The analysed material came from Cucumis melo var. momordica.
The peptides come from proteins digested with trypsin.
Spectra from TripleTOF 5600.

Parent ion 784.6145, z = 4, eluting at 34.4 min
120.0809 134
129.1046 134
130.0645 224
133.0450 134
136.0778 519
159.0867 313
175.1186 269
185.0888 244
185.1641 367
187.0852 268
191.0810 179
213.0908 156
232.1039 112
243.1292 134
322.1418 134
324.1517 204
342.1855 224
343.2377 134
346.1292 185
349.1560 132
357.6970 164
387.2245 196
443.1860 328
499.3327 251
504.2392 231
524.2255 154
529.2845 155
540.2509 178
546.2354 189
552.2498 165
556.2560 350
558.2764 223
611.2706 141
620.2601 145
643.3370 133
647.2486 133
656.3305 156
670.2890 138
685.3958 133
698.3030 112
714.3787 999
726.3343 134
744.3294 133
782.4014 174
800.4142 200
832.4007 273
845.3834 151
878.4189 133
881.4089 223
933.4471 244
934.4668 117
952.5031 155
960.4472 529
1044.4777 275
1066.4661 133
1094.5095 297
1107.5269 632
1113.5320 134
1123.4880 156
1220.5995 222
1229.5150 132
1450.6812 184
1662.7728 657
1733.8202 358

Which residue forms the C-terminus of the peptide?
Arginine, written R.

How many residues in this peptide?
Residue count: 27.

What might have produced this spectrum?
VIETDPPEYC(+57.02)VVAPDTEIFC(+57.02)DGEPVKR
ID confidence: 90%

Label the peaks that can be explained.
* 120.0809 = immonium F
* 136.0778 = immonium Y
* 175.1186 = y1
* 185.1641 = a2
* 324.1517 = int PPE
* 499.3327 = y4
* 556.2560 = int PDTEI
* 558.2764 = b5
* 647.2486 = int PPEYC(+57.02)
* 685.3958 = y6
* 782.4014 = y7-H2O
* 800.4142 = y7
* 881.4089 = b8
* 960.4472 = y8
* 1044.4777 = b9
* 1107.5269 = y9
* 1220.5995 = y10
* 1450.6812 = y12
* 1662.7728 = y14
* 1733.8202 = y15